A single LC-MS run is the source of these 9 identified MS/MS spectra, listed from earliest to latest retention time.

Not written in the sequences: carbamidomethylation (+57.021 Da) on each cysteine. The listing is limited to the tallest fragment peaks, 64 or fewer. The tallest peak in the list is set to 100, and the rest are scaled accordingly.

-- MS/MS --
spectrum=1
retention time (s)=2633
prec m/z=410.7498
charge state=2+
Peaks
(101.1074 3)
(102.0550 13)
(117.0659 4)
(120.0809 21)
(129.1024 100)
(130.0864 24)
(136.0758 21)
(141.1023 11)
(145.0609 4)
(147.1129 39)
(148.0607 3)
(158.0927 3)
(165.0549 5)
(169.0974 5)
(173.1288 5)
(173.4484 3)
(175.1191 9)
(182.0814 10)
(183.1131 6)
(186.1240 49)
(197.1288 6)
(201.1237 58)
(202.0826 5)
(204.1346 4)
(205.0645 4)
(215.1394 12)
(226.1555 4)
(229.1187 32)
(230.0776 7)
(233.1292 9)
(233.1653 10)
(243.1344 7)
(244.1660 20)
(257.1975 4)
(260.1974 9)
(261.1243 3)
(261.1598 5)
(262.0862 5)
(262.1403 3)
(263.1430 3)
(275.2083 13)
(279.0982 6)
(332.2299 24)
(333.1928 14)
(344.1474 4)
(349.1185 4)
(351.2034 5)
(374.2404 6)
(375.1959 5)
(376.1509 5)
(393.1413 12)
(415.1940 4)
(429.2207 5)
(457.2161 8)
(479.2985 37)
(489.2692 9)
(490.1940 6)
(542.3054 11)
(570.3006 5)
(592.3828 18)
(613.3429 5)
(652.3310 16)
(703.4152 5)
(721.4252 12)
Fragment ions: 147.1129: y1+; 275.2083: y2+; 332.2299: y3+; 479.2985: y4+; 592.3828: y5+; 721.4252: y6+; 229.1187: b2+; 489.2692: b4+; 129.1024: y1-H2O+; 130.0864: y1-NH3+; 257.1975: y2-H2O+; 703.4152: y6-H2O+; 201.1237: a2+; 333.1928: FGK internal; 101.1074: K immonium; 102.0550: E immonium; 120.0809: F immonium
Top hit: VEIFGKK
Probability: 0.99
Species: Fusobacterium nucleatum

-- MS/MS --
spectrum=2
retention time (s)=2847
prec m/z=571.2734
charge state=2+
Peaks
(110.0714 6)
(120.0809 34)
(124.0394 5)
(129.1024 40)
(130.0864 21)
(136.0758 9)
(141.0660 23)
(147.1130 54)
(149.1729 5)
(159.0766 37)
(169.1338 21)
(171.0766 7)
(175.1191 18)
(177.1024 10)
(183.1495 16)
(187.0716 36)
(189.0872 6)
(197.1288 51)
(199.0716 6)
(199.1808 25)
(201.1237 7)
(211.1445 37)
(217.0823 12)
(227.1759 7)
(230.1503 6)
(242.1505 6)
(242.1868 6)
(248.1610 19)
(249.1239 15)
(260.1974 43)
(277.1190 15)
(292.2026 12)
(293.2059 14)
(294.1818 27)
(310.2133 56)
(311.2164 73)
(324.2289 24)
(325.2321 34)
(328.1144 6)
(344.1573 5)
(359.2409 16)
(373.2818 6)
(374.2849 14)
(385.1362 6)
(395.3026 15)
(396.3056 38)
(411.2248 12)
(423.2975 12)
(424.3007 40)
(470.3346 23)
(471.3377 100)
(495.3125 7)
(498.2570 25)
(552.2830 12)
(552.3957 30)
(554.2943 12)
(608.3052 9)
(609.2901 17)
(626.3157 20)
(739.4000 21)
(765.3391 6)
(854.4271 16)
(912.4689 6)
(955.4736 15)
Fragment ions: 147.1130: y1+; 248.1610: y2+; 411.2248: y3+; 498.2570: y4+; 626.3157: y5+; 739.4000: y6+; 854.4271: y7+; 955.4736: y8+; 187.0716: b2+; 129.1024: y1-H2O+; 130.0864: y1-NH3+; 230.1503: y2-H2O+; 608.3052: y5-H2O+; 609.2901: y5-NH3+; 385.1362: b4-H2O+; 159.0766: a2+; 136.0758: Y immonium
Top hit: GETDIQSYTK
Probability: 0.99
Species: Fusobacterium nucleatum

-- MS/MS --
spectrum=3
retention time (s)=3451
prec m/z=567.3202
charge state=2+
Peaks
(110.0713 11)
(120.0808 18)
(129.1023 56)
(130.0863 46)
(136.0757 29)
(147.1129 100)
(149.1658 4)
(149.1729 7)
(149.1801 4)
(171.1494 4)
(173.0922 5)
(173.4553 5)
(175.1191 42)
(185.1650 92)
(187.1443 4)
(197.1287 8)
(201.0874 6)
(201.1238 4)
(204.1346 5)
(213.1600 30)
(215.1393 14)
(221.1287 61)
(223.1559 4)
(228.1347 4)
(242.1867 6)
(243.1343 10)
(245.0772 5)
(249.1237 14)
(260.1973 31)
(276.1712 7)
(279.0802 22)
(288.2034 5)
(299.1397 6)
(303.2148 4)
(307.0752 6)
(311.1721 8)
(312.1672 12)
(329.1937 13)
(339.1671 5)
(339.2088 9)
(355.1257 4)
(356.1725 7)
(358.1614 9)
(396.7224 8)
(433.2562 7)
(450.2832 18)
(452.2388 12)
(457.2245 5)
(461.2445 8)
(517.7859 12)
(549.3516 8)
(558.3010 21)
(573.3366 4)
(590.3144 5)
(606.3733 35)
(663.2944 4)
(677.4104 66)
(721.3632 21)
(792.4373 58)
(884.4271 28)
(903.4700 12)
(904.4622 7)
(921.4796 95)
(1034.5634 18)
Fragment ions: 175.1191: y1+; 303.2148: y2+; 450.2832: y3+; 549.3516: y4+; 606.3733: y5+; 677.4104: y6+; 339.2088: y6++; 792.4373: y7+; 396.7224: y7++; 921.4796: y8+; 461.2445: y8++; 1034.5634: y9+; 517.7859: y9++; 213.1600: b2+; 433.2562: y3-NH3+; 903.4700: y8-H2O+; 904.4622: y8-NH3+; 452.2388: y8-H2O++; 185.1650: a2+; 215.1393: LE-CO internal; 228.1347: AGV internal; 243.1343: LE internal; 245.0772: ED internal; 276.1712: FK internal; 358.1614: LED internal; 120.0808: F immonium
Top hit: VLEDAGVFKR
Probability: 0.99
Species: Fusobacterium nucleatum
Further peaks fit a co-eluting peptide: TFYYTQPGR/2 at m/z 566.78, with 249.1237: b2+; 329.1937: y3+; 558.3010: y5+; 721.3632: y6+; 884.4271: y7+

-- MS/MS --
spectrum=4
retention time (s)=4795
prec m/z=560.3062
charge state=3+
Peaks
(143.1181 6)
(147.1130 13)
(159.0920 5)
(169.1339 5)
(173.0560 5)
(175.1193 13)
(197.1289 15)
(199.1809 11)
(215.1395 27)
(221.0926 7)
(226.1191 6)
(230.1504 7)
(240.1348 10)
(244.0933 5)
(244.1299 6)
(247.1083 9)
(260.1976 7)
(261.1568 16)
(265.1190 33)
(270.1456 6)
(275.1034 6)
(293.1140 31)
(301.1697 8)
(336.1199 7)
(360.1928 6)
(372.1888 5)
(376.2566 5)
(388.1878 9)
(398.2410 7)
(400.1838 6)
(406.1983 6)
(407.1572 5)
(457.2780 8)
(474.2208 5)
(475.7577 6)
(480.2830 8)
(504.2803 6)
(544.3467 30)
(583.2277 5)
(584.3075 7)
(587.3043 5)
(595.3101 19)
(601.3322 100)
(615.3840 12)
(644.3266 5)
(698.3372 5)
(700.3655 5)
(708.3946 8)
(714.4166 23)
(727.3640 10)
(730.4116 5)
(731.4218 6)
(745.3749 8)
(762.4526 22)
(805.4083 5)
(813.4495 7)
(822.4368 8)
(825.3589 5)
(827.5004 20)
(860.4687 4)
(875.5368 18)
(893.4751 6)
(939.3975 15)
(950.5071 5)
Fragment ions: 147.1130: y1+; 260.1976: y2+; 480.2830: y4+; 230.1504: b2+; 474.2208: b4+; 587.3043: b5+; 644.3266: b6+; 745.3749: b7+; 727.3640: b7-H2O+
Top hit: KTDEIGTLNLNGYIK
Probability: 0.90
Species: Fusobacterium nucleatum
Further peaks fit a co-eluting peptide: EIYGADGVIFAPATKK/3 at m/z 560.64, with 376.2566: y3+; 406.1983: b3+; 544.3467: y5+; 615.3840: y6+; 762.4526: y7+; 875.5368: y8+

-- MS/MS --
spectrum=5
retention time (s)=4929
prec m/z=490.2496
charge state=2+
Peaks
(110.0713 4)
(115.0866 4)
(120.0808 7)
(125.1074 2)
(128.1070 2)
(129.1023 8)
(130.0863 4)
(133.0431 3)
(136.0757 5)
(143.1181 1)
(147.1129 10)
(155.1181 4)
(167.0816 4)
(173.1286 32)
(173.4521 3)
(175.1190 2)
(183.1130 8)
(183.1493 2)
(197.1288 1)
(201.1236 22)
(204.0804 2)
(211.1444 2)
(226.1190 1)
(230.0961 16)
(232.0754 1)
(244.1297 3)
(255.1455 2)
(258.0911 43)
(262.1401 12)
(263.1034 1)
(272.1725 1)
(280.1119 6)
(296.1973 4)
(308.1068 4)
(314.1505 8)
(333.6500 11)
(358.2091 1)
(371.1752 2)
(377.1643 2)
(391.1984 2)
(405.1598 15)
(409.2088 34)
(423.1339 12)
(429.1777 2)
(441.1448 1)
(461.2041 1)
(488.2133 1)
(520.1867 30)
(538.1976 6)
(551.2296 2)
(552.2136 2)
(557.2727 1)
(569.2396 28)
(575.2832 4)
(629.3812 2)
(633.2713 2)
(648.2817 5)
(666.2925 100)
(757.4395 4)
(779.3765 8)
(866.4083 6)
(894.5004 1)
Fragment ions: 147.1129: y1+; 262.1401: y2+; 409.2088: y3+; 569.2396: y4+; 666.2925: y5+; 333.6500: y5++; 779.3765: y6+; 866.4083: y7+; 201.1236: b2+; 129.1023: y1-H2O+; 130.0863: y1-NH3+; 244.1297: y2-H2O+; 391.1984: y3-H2O+; 551.2296: y4-H2O+; 552.2136: y4-NH3+; 648.2817: y5-H2O+; 183.1130: b2-H2O+; 296.1973: b3-H2O+; 173.1286: a2+; 183.1493: IP-CO internal; 211.1444: IP internal; 230.0961: PC-CO internal; 258.0911: PC internal; 263.1034: FD internal; 280.1119: CF-CO internal; 308.1068: CF internal; 371.1752: IPC internal; 405.1598: PCF internal; 423.1339: CFD internal; 520.1867: PCFD internal; 120.0808: F immonium; 133.0431: C(cam) immonium
Top hit: LSIPCFDK
Probability: 0.99
Species: Fusobacterium nucleatum

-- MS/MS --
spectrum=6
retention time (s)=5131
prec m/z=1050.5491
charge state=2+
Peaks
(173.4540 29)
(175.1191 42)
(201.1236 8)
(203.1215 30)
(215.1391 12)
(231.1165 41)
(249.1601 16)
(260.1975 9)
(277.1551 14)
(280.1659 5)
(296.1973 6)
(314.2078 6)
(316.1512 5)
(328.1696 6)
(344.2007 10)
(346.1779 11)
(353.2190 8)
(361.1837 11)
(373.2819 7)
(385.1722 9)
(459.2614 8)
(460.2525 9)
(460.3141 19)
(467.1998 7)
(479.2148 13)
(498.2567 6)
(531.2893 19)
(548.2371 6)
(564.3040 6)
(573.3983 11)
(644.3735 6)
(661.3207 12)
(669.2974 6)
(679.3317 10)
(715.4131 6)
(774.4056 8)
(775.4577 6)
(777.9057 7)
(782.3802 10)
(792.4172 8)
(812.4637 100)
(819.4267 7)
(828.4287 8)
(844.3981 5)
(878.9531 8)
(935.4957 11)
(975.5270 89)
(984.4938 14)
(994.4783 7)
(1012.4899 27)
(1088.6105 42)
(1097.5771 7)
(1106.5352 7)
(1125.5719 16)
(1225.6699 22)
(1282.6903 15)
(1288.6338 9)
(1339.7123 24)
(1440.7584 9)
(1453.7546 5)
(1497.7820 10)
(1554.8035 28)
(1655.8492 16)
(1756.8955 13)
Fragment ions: 175.1191: y1+; 361.1837: y3+; 460.2525: y4+; 531.2893: y5+; 644.3735: y6+; 715.4131: y7+; 812.4637: y8+; 975.5270: y9+; 1088.6105: y10+; 1225.6699: y11+; 1282.6903: y12+; 1339.7123: y13+; 1440.7584: y14+; 1497.7820: y15+; 1554.8035: y16+; 777.9057: y16++; 1655.8492: y17+; 828.4287: y17++; 1756.8955: y18+; 878.9531: y18++; 935.4957: y19++; 231.1165: b2+; 344.2007: b3+; 1012.4899: b11+; 1125.5719: b12+; 1288.6338: b13+; 819.4267: y17-H2O++; 994.4783: b11-H2O+; 203.1215: a2+; 984.4938: a11+; 1097.5771: a12+; 215.1391: LT internal; 249.1601: IY-CO internal; 277.1551: IY internal; 328.1696: MLT-H2O internal; 346.1779: MLT internal; 353.2190: PALA internal
Top hit: VMLTTGGTGGHIYPALAVADR
Probability: 0.99
Species: Fusobacterium nucleatum

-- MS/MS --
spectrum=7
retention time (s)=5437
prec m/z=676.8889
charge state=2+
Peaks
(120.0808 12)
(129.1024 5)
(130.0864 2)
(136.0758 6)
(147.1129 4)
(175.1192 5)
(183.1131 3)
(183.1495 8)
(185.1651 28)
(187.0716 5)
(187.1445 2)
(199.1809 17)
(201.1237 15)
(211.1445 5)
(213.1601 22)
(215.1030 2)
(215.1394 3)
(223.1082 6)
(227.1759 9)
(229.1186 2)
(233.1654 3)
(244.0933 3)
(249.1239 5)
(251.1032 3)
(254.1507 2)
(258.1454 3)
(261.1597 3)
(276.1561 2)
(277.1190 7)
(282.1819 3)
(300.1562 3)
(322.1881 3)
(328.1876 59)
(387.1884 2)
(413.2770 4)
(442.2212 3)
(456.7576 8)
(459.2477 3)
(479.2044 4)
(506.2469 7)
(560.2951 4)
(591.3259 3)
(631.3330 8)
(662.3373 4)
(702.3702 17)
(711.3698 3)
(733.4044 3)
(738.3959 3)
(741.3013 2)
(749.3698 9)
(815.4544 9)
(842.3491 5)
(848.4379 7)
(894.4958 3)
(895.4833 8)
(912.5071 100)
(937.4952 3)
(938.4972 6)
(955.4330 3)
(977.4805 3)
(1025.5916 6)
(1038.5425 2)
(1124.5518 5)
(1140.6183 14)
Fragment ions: 175.1192: y1+; 322.1881: y2+; 459.2477: y3+; 560.2951: y4+; 631.3330: y5+; 702.3702: y6+; 815.4544: y7+; 912.5071: y8+; 456.7576: y8++; 1025.5916: y9+; 1140.6183: y10+; 213.1601: b2+; 328.1876: b3+; 442.2212: y3-NH3+; 894.4958: y8-H2O+; 895.4833: y8-NH3+; 185.1651: a2+; 183.1495: IP-CO internal; 201.1237: DI-CO internal; 211.1445: IP internal; 215.1030: VD internal; 229.1186: DI internal; 282.1819: PLA internal; 591.3259: PLAATH internal; 120.0808: F immonium
Top hit: LVDIPLAATHFR
Probability: 0.99
Species: Fusobacterium nucleatum

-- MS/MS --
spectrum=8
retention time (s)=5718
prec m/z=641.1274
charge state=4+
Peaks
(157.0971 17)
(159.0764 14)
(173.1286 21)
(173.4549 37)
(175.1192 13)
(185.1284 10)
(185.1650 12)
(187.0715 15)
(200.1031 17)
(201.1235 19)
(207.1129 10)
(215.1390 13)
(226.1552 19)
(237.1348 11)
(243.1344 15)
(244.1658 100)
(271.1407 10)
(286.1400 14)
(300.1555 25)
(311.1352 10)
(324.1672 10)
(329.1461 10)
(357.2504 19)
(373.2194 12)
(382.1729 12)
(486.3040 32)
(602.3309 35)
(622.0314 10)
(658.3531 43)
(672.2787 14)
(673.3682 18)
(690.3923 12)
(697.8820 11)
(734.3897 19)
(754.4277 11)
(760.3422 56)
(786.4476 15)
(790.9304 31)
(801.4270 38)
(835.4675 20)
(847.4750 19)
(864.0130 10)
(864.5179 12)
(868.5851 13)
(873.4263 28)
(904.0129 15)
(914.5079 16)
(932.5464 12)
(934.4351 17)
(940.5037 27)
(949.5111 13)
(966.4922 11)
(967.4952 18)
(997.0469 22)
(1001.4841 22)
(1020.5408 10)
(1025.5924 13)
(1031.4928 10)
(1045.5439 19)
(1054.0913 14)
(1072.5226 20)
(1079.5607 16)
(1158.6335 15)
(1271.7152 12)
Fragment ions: 244.1658: y2+; 357.2504: y3+; 864.0130: y15++; 932.5464: y16++; 622.0314: y16+++; 1025.5924: y18++; 157.0971: b2+; 286.1400: b3+; 835.4675: b8+; 226.1552: y2-H2O+; 864.5179: y15++ isotope
Top hit: VGELISVHVIPRPHSEVELILPK
Probability: 0.90
Species: Fusobacterium nucleatum
Further peaks fit a co-eluting peptide: GTGILNHSFFDYEEYKGDIPTR/4 at m/z 640.56, with 159.0764: b2+; 175.1192: y1+; 373.2194: y3+; 486.3040: y4+; 658.3531: y6+; 786.4476: y7+; 949.5111: y8+

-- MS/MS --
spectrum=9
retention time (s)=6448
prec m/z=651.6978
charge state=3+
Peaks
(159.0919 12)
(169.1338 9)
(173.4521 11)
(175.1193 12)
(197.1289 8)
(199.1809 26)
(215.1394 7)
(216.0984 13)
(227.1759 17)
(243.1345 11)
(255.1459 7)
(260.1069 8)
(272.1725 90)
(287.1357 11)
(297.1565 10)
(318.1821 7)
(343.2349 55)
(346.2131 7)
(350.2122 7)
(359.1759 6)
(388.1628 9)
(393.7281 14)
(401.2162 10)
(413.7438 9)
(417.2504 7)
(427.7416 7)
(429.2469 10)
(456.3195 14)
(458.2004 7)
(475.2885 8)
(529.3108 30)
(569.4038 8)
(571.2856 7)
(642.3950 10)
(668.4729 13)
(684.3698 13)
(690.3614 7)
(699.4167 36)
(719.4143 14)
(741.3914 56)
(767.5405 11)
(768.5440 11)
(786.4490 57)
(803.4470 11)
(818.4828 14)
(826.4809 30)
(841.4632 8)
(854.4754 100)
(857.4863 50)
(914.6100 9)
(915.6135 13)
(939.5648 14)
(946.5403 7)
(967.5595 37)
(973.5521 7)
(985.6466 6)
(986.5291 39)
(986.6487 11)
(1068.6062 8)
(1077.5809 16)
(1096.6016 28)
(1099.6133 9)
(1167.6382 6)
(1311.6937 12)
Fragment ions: 175.1193: y1+; 272.1725: y2+; 401.2162: y3+; 529.3108: y4+; 642.3950: y5+; 699.4167: y6+; 350.2122: y6++; 786.4490: y7+; 393.7281: y7++; 857.4863: y8+; 429.2469: y8++; 986.5291: y9+; 1099.6133: y10+; 458.2004: b4+; 571.2856: b5+; 684.3698: b6+; 741.3914: b7+; 854.4754: b8+; 427.7416: b8++; 967.5595: b9+; 1096.6016: b10+; 1167.6382: b11+; 1311.6937: b13+; 841.4632: b16++; 255.1459: y2-NH3+; 826.4809: a8+; 939.5648: a9+; 1068.6062: a10+; 199.1809: II-CO internal; 215.1394: LE-CO internal; 216.0984: ASG internal; 227.1759: II internal; 243.1345: LE internal
Top hit: DADRIIGLLEASGIKEPR
Probability: 0.99
Species: Fusobacterium nucleatum

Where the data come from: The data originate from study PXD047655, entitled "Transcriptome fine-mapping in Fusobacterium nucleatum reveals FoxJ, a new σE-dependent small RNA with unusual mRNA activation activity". The sample was taken from Fusobacterium nucleatum subsp. nucleatum ATCC 23726. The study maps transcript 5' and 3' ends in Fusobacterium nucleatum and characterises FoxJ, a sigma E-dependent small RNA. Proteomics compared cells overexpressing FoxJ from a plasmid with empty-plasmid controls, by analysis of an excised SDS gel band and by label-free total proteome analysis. Proteolysis: trypsin. Instrument: Orbitrap Fusion; fragmentation: HCD.